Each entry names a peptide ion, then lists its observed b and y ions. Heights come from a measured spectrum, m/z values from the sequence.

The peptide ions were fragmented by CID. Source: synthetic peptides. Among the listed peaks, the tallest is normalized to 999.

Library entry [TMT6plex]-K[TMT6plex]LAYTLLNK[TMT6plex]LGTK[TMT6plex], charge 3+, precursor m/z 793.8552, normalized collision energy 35
{294.218, 10}(b1^2)  {350.760, 30}(b2^2)  {376.276, 260}(y1)  {386.278, 80}(b3^2)  {467.810, 110}(b4^2)  {477.323, 90}(y2)
{502.847, 90}(y5^2)  {518.334, 280}(b5^2)  {534.345, 490}(y3)  {559.869, 230}(y6^2)  {574.876, 160}(b6^2)  {587.428, 300}(b1)
{616.411, 210}(y7^2)  {631.418, 150}(b7^2)  {647.429, 470}(y4)  {672.953, 140}(y8^2)  {688.439, 120}(b8^2)  {700.512, 140}(b2)
{723.476, 150}(y9^2)  {771.549, 350}(b3)  {805.008, 50}(y10^2)  {840.527, 210}(y11^2)  {867.068, 999}(b9^2)  {897.069, 420}(y12^2)
{923.610, 749}(b10^2)  {934.613, 120}(b4)  {952.121, 150}(b11^2)  {1002.645, 290}(b12^2)  {1004.687, 140}(y5)  {1035.660, 120}(b5)
{1118.730, 250}(y6)  {1148.744, 100}(b6)  {1231.814, 110}(y7)  {1261.828, 120}(b7)  {1344.898, 40}(y8)  {1375.871, 90}(b8)
{1445.946, 30}(y9)  {1609.009, 20}(y10)  {1680.046, 20}(y11)  {1793.130, 20}(y12)

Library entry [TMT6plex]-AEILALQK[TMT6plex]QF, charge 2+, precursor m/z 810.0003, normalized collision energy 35
{301.207, 50}(b1)  {430.250, 290}(b2)  {543.334, 230}(b3)  {651.403, 170}(y3)  {656.418, 280}(b4)  {663.431, 320}(b8^2)
{727.455, 999}(b5)  {779.461, 200}(y4)  {840.539, 160}(b6)  {892.545, 210}(y5)  {963.582, 310}(y6)  {968.598, 130}(b7)
{1076.667, 250}(y7)  {1189.751, 140}(y8)  {1318.793, 80}(y9)

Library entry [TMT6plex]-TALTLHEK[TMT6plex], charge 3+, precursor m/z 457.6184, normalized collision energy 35
{253.163, 10}(y2^2)  {321.692, 999}(y3^2)  {331.218, 20}(b1)  {376.276, 500}(y1)  {378.234, 170}(y4^2)  {402.255, 50}(b2)
{428.758, 60}(y5^2)  {433.768, 579}(b6^2)  {485.300, 30}(y6^2)  {498.290, 400}(b7^2)  {505.318, 829}(y2)  {515.339, 100}(b3)
{616.387, 270}(b4)  {642.377, 220}(y3)  {729.471, 529}(b5)

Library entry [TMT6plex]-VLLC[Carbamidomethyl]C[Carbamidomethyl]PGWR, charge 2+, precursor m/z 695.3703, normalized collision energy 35
{329.239, 659}(b1)  {361.198, 90}(y2)  {418.220, 60}(y3)  {442.323, 519}(b2)  {474.713, 60}(y7^2)  {515.273, 360}(y4)
{531.255, 70}(y8^2)  {555.407, 509}(b3)  {675.303, 999}(y5)  {715.437, 210}(b4)  {835.334, 719}(y6)  {875.468, 749}(b5)
{948.418, 609}(y7)  {1029.542, 529}(b7)  {1061.502, 789}(y8)  {1215.622, 180}(b8)

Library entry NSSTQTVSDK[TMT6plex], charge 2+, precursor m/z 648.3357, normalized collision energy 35
{202.082, 20}(b2)  {376.276, 140}(y1)  {390.162, 20}(b4)  {453.758, 20}(y6^2)  {491.303, 150}(y2)  {504.282, 30}(y7^2)
{518.221, 70}(b5)  {547.798, 60}(y8^2)  {578.335, 999}(y3)  {591.314, 50}(y9^2)  {619.268, 80}(b6)  {677.403, 220}(y4)
{718.337, 170}(b7)  {778.451, 270}(y5)  {805.369, 30}(b8)  {906.509, 110}(y6)  {920.396, 70}(b9)  {1007.557, 60}(y7)
{1094.589, 20}(y8)

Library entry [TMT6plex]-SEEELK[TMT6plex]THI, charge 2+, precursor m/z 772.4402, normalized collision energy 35
{269.161, 20}(y2)  {317.202, 40}(b1)  {370.208, 30}(y3)  {446.245, 120}(b2)  {485.300, 20}(y6^2)  {549.821, 20}(y7^2)
{575.287, 300}(b3)  {587.840, 210}(b6^2)  {614.343, 30}(y8^2)  {638.363, 240}(b7^2)  {704.330, 150}(b4)  {706.893, 999}(b8^2)
{727.466, 160}(y4)  {817.414, 50}(b5)  {840.550, 90}(y5)  {969.593, 90}(y6)  {1098.636, 60}(y7)  {1174.672, 70}(b6)
{1227.678, 50}(y8)  {1275.720, 40}(b7)

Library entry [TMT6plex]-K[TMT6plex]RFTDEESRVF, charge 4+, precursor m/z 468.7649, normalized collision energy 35
{166.086, 20}(y1)  {248.515, 10}(b2^3)  {331.220, 20}(b4^3)  {369.562, 999}(b5^3)  {412.576, 120}(b6^3)  {421.256, 30}(y3)
{441.204, 20}(y7^2)  {455.591, 100}(b7^3)  {484.601, 20}(b8^3)  {508.288, 100}(y4)  {536.635, 30}(b9^3)  {553.840, 20}(b5^2)
{569.658, 10}(b10^3)  {637.330, 60}(y5)  {726.398, 10}(b8^2)  {766.373, 170}(y6)

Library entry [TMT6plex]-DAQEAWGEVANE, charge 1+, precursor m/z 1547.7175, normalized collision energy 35
{544.293, 130}(b3)  {673.335, 390}(b4)  {744.373, 519}(b5)  {804.352, 10}(y7)  {930.452, 539}(b6)  {987.473, 250}(b7)
{1116.516, 999}(b8)  {1203.528, 20}(y11)  {1215.584, 829}(b9)  {1286.621, 519}(b10)  {1400.664, 400}(b11)

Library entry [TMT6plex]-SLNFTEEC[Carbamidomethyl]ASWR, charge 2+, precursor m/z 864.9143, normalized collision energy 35
{317.202, 230}(b1)  {361.198, 77}(y2)  {430.286, 307}(b2)  {448.230, 192}(y3)  {469.195, 77}(y7^2)  {519.267, 115}(y4)
{519.719, 77}(y8^2)  {544.329, 577}(b3)  {650.275, 38}(y10^2)  {679.298, 807}(y5)  {691.398, 500}(b4)  {792.445, 461}(b5)
{808.341, 999}(y6)  {921.488, 768}(b6)  {937.383, 307}(y7)  {1038.431, 768}(y8)  {1050.531, 807}(b7)  {1185.499, 500}(y9)
{1210.561, 269}(b8)  {1281.598, 269}(b9)  {1299.542, 653}(y10)  {1368.630, 346}(b10)  {1412.626, 269}(y11)  {1554.710, 230}(b11)

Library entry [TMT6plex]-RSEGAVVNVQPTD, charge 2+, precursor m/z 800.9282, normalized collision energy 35
{235.092, 20}(y2)  {332.145, 200}(y3)  {386.271, 20}(b1)  {415.240, 30}(b6^2)  {460.204, 50}(y4)  {464.774, 100}(b7^2)
{473.303, 30}(b2)  {521.796, 310}(b8^2)  {559.272, 40}(y5)  {571.330, 340}(b9^2)  {602.346, 100}(b3)  {635.359, 999}(b10^2)
{659.367, 40}(b4)  {673.315, 70}(y6)  {683.886, 50}(b11^2)  {730.405, 120}(b5)  {772.384, 50}(y7)  {829.473, 70}(b6)
{871.452, 20}(y8)  {928.541, 110}(b7)  {942.489, 20}(y9)  {999.511, 10}(y10)  {1042.584, 70}(b8)  {1141.653, 110}(b9)
{1215.585, 10}(y12)  {1269.711, 190}(b10)

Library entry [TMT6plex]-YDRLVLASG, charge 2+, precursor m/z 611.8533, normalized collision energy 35
{234.108, 20}(y3)  {389.226, 120}(b4^2)  {393.234, 60}(b1)  {438.761, 300}(b5^2)  {446.261, 10}(y5)  {495.303, 470}(b6^2)
{508.260, 579}(b2)  {530.821, 999}(b7^2)  {559.345, 100}(y6)  {574.337, 729}(b8^2)  {664.362, 40}(b3)  {715.446, 559}(y7)
{777.446, 30}(b4)  {830.473, 100}(y8)  {876.514, 120}(b5)  {989.598, 120}(b6)  {1060.635, 100}(b7)

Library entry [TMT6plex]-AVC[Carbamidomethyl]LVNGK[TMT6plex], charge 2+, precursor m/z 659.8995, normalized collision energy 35
{301.207, 579}(b1)  {376.276, 150}(y1)  {400.276, 519}(b2)  {433.297, 400}(y2)  {509.799, 30}(y7^2)  {547.340, 999}(y3)
{560.306, 769}(b3)  {646.409, 799}(y4)  {673.390, 509}(b4)  {759.493, 519}(y5)  {772.459, 549}(b5)  {886.502, 270}(b6)
{919.523, 829}(y6)  {943.523, 70}(b7)  {1018.592, 470}(y7)

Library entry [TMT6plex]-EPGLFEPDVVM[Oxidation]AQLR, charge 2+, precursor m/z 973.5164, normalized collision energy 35
{359.213, 999}(b1)  {513.287, 111}(b3)  {626.371, 333}(b4)  {733.403, 111}(y6)  {745.887, 111}(y13^2)  {773.440, 444}(b5)
{794.414, 555}(y14^2)  {832.471, 555}(y7)  {902.482, 999}(b6)  {947.498, 111}(y8)  {1044.551, 888}(y9)  {1114.562, 888}(b8)
{1173.593, 222}(y10)  {1213.630, 111}(b9)  {1312.699, 111}(b10)  {1320.662, 222}(y11)  {1587.820, 888}(y14)